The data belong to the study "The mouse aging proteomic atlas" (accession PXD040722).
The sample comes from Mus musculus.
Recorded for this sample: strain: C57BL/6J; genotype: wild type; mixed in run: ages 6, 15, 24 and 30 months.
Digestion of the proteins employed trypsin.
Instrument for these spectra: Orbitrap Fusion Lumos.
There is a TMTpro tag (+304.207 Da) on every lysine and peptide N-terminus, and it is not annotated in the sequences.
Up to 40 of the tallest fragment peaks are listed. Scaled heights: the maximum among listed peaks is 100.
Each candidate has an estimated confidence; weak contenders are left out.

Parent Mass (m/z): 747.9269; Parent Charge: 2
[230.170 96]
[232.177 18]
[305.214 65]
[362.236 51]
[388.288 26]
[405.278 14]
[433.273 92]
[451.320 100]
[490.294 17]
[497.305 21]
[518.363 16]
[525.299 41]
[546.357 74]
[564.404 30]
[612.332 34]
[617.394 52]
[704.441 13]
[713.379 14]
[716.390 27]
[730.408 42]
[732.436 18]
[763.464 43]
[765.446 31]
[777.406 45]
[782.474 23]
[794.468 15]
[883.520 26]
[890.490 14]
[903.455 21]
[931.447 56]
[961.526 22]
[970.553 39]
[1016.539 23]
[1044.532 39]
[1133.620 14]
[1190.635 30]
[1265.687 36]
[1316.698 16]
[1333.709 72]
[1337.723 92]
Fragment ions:
y1	451.320
whole tag	305.214
b5	931.447
b1	362.236
b2	525.299
y5	970.553
b6	1044.532
b3	612.332
y3-NH3	765.446
y2	564.404
y4	883.520
a6	1016.539
y3	782.474
a2	497.305
a5	903.455
b4	713.379
y6	1133.620
Proposed peptide: GYSTW(+31.99)LK (probable)
Formula: C57[13C]14H109N11[15N]4O19
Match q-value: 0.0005
Protein match: Radixin (Rdx, P26043)
Position in protein: 54-60